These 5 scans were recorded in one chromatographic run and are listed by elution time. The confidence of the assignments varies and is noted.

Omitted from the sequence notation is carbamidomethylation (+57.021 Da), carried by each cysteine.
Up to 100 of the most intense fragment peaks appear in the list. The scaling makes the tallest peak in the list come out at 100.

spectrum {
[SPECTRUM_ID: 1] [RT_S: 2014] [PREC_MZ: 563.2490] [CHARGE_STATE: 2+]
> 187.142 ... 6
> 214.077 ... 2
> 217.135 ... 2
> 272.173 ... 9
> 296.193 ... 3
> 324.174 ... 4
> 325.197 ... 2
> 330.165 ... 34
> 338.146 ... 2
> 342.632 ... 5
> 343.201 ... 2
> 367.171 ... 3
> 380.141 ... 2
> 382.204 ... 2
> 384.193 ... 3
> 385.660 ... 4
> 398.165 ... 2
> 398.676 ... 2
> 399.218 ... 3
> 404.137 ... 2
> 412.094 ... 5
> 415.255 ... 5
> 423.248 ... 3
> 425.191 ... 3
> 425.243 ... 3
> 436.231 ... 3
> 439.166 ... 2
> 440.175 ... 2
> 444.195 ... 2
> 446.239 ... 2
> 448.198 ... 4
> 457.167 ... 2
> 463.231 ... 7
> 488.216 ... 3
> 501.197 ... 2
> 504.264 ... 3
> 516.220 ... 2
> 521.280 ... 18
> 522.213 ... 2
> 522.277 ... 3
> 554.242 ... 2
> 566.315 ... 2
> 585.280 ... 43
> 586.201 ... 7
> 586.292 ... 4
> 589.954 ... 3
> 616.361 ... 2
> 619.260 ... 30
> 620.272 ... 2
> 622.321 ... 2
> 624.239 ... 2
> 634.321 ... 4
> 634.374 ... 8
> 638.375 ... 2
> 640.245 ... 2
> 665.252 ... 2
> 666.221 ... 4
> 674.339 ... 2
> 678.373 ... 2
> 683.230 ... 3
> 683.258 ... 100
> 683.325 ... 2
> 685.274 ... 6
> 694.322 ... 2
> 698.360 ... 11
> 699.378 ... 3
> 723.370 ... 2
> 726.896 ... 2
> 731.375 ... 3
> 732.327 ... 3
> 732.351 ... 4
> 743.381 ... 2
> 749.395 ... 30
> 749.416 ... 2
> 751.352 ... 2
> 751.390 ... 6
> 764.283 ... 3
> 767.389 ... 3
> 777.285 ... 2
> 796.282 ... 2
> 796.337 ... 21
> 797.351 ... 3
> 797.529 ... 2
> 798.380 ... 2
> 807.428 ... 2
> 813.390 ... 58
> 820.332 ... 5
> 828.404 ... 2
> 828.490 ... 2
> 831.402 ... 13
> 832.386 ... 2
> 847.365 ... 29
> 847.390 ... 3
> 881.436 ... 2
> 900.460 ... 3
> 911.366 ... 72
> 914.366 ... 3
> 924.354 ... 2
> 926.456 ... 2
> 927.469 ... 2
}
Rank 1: TIDLPM(+15.99)S(+79.97)PR
Confidence: 99%
Error: -9.1 ppm
Explained intensity: 61%
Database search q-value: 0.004
Species: Homo sapiens
Fragment matches: y2 = 272.173, y3 = 439.166, y4 = 586.201, y5 = 683.258, y6 = 796.337, y6(2+) = 398.676, y7 = 911.366, b3 = 330.165, y5-98 = 585.280, y5-64 = 619.260, y5-18 = 665.252, y5-17 = 666.221, y6-98 = 698.360, y7-98 = 813.390, y7-64 = 847.365, b4-18 = 425.243, a2 = 187.142, prec-18(2+) = 554.242, int(PM(+15.99)S(+79.97)) = 412.094

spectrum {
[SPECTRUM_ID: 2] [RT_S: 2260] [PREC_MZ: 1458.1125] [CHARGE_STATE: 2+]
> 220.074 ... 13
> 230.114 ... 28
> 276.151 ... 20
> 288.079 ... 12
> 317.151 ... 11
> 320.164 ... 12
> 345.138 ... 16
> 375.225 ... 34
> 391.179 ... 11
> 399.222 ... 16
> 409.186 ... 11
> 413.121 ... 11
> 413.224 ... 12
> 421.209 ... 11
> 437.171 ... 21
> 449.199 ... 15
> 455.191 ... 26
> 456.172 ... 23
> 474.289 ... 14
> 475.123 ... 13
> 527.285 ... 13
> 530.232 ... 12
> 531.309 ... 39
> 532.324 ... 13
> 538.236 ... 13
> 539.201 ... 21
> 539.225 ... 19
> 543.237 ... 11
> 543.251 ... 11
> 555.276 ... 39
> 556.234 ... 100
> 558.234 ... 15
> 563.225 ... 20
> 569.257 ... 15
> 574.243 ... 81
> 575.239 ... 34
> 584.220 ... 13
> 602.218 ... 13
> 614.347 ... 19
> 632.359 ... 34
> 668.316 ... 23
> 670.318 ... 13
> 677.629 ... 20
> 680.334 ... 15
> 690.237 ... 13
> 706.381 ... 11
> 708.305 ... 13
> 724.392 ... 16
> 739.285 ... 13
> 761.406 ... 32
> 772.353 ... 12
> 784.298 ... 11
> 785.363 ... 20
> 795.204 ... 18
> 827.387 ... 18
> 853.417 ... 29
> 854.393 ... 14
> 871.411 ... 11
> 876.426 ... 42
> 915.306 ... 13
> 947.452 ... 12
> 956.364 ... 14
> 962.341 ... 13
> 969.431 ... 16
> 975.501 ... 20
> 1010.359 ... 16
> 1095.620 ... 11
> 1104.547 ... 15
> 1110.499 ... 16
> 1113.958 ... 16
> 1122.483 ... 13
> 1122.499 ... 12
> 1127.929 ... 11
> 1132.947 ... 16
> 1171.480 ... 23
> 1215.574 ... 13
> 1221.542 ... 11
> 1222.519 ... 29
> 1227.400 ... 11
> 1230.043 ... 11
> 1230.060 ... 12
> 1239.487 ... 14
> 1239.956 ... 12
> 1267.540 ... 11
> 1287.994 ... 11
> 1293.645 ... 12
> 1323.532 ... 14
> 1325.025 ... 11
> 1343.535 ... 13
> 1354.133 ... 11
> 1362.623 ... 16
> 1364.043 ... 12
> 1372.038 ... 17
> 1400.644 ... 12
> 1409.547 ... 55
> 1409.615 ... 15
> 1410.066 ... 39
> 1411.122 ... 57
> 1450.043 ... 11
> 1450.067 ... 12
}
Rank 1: ENTQTPTVQEES(+79.97)EEEEVDETGVEVK
Confidence: 98%
Error: -0.8 ppm
Explained intensity: 38%
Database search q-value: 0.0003
Fragment matches: y3 = 375.225, y4 = 474.289, y5 = 531.309, y6 = 632.359, y7 = 761.406, y8 = 876.426, y9 = 975.501, y10 = 1104.547, y12 = 1362.623, y20(2+) = 1171.480, b3 = 345.138, b5 = 574.243, b7 = 772.353, b8 = 871.411, y6-18 = 614.347, y11-18 = 1215.574, y19-18(2+) = 1113.958, y20-98(2+) = 1122.499, b4-18 = 455.191, b4-17 = 456.172, b5-18 = 556.234, b8-18 = 853.417, b8-17 = 854.393, b10-18 = 1110.499, a3 = 317.151, int(TPTV) = 399.222, int(PTVQE) = 555.276

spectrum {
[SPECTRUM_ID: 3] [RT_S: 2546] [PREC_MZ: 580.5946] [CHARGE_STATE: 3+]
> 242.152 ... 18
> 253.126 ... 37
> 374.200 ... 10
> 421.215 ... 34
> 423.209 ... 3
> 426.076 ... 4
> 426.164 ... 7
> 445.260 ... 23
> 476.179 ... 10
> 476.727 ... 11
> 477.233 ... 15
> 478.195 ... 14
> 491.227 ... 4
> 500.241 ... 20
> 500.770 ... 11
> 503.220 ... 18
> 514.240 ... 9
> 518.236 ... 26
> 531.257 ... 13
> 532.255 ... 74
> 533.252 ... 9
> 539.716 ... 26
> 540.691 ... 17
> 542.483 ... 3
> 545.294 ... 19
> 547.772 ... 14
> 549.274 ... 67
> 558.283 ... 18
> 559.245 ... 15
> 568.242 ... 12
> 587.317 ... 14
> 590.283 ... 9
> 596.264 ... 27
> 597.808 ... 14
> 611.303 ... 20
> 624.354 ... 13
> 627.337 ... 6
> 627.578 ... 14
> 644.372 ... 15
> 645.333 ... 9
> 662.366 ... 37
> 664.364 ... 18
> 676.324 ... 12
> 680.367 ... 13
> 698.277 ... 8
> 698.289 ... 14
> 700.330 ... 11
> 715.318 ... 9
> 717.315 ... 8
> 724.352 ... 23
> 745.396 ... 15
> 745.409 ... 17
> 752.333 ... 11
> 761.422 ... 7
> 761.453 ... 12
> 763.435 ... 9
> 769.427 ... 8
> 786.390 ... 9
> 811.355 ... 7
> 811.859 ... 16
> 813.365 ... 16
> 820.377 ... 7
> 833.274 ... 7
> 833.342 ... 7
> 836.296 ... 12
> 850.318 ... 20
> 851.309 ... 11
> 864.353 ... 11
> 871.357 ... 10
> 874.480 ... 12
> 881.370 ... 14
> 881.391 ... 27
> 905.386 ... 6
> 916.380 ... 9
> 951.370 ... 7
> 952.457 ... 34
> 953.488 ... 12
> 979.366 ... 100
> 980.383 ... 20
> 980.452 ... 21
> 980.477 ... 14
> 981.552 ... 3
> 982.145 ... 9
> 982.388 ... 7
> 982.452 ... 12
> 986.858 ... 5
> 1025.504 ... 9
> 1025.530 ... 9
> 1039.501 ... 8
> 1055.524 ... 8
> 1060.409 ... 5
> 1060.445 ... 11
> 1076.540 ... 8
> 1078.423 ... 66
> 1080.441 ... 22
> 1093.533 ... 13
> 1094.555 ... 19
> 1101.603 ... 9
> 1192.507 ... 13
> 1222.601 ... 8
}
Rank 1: S(+79.97)PNREWEVLQPAPH
Confidence: 99%
Error: -12.0 ppm
Explained intensity: 38%
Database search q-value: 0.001
Species: Homo sapiens
Fragment matches: y2 = 253.126, y4 = 421.215, y5 = 549.274, y6 = 662.366, y7 = 761.422, y9 = 1076.540, b6 = 850.318, b7 = 979.366, b8 = 1078.423, b8(2+) = 539.716, b9(2+) = 596.264, y5-17 = 532.255, y6-17 = 645.333, b6-98 = 752.333, b7-98 = 881.391, b8-98 = 980.452, b8-18 = 1060.409, b9-98 = 1093.533, b10-98(2+) = 611.303

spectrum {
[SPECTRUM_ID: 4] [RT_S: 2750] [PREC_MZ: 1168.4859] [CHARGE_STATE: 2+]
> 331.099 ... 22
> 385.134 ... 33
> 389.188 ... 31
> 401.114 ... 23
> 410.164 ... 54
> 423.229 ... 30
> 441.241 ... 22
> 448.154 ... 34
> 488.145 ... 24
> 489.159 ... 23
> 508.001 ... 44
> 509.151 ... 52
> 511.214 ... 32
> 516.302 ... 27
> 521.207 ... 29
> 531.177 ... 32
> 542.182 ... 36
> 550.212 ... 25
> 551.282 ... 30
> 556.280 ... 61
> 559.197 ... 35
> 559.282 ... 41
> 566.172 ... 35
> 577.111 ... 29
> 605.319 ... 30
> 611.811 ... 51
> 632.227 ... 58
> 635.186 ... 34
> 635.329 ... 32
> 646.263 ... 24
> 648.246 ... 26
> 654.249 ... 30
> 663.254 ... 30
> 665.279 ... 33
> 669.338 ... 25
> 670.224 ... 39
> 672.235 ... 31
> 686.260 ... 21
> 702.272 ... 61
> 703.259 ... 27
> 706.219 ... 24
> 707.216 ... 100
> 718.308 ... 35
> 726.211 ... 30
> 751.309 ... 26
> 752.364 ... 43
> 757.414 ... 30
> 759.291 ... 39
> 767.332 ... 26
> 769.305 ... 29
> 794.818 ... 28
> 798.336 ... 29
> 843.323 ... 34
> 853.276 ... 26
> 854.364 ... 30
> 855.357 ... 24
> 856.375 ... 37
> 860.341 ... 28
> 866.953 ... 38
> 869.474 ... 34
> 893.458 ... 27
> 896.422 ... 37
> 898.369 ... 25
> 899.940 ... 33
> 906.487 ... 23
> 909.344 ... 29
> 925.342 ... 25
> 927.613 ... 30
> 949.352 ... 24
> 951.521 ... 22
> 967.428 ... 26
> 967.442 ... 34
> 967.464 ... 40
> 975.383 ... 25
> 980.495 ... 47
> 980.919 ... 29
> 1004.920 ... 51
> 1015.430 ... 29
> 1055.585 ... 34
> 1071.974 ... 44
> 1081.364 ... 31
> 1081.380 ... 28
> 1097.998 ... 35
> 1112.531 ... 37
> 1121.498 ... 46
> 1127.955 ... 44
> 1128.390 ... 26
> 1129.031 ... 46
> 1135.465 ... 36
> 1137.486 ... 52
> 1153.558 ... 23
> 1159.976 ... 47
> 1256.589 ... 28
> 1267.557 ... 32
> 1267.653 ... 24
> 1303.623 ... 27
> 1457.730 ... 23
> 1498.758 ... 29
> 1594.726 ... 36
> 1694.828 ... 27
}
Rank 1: ECSEAM(+15.99)EVETSVISIDS(+79.97)PQK at M+1
Confidence: 90%
Explained intensity: 14%
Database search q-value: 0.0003
Species: Homo sapiens
Fragment matches: y5 = 654.249, y6 = 767.332, y7 = 854.364, y8 = 967.442, y10 = 1153.558, b7 = 853.276, b9 = 1081.380, y4-98 = 441.241, y4-18 = 521.207, y8-98 = 869.474, y14-17 = 1594.726, b4-18 = 488.145, b6-18 = 706.219, b6-18 isotope = 707.216

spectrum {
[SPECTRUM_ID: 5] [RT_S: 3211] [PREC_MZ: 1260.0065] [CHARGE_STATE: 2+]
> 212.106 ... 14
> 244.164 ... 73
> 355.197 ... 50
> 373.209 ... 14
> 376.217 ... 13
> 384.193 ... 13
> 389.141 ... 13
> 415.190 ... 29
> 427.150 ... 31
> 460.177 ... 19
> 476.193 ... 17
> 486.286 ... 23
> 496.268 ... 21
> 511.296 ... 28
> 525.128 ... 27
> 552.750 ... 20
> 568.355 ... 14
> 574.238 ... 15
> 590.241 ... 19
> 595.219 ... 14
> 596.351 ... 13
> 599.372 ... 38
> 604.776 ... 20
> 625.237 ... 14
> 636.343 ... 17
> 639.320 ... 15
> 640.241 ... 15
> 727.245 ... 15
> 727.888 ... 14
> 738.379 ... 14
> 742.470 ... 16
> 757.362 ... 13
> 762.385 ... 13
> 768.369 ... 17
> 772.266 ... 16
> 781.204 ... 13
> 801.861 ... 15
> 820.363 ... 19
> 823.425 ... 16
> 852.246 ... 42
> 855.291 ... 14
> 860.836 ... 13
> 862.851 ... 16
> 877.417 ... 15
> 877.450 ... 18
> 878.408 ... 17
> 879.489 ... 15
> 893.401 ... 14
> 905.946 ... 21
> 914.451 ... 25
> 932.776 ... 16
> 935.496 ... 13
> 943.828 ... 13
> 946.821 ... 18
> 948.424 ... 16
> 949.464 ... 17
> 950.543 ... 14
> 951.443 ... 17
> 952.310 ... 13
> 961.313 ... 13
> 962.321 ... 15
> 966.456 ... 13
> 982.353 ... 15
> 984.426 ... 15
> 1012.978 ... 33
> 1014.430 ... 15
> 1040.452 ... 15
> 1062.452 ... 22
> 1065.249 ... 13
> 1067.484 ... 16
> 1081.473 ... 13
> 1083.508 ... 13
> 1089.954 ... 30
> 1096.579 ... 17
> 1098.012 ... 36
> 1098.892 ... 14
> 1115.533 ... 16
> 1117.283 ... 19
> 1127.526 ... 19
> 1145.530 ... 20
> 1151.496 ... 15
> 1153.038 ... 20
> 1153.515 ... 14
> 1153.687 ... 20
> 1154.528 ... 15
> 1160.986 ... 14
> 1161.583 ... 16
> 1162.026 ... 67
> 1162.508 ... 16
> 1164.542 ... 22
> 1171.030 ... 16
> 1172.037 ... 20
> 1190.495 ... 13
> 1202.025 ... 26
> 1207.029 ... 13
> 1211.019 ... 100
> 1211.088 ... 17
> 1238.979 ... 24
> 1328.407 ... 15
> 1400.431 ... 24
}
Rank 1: AGNS(+79.97)DS(+79.97)EEDDAN(+0.98)GRVELILEPK
Confidence: 65%
Also possible: anything else, probability 35%
Fragment matches: y2 = 244.164, y3 = 373.209, y4 = 486.286, y5 = 599.372, y10 = 1153.687, y13(2+) = 727.888, y16(2+) = 914.451, b5 = 525.128, b9 = 1065.249, y3-18 = 355.197, y16-17(2+) = 905.946, y19-98(2+) = 1089.954, b5-98 = 427.150, b8-98 = 852.246, b16-98(2+) = 855.291, b17-17(2+) = 952.310, prec-98(2+) = 1211.019

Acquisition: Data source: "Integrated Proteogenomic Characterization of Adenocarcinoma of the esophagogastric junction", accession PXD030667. Taxonomy: Homo sapiens. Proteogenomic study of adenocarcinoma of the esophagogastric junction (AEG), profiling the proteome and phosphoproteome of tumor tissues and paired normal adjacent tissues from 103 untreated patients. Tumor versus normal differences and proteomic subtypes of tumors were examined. Protein cleavage by trypsin. The experiment used autoflex as its mass spectrometer.